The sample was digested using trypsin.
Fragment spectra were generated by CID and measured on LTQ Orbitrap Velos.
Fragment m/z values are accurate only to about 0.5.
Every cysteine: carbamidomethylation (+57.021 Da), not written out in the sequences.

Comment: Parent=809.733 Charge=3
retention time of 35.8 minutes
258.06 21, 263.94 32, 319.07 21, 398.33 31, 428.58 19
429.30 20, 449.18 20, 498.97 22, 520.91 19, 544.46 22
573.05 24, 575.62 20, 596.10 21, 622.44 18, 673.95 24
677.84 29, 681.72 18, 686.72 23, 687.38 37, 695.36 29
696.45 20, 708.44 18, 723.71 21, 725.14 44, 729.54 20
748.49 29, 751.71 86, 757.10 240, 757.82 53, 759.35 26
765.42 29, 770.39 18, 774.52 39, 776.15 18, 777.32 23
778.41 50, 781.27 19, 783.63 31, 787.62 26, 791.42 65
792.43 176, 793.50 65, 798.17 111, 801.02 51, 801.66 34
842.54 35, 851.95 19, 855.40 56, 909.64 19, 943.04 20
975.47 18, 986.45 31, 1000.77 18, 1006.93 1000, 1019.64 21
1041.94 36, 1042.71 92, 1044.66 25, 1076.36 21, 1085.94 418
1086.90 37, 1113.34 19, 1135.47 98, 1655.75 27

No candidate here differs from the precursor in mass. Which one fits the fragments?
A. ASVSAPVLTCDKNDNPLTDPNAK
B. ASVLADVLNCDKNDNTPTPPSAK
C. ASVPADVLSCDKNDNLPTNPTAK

It's A: ASVSAPVLTCDKNDNPLTDPNAK. The matched b and y ions number 14 for A, 5 for B and 8 for C.

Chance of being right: 99%
What each peak is:
- 1006.93: y18(2+)
- 1085.94: y20(2+)
- 757.10: y21(3+)
- 792.43: y14-18(2+)
- 1135.47: y21(2+)
- 855.40: y8
- 1041.94: y19(2+)
- 801.66: y14(2+)
- 986.45: b10
- 258.06: b3
- 429.30: y4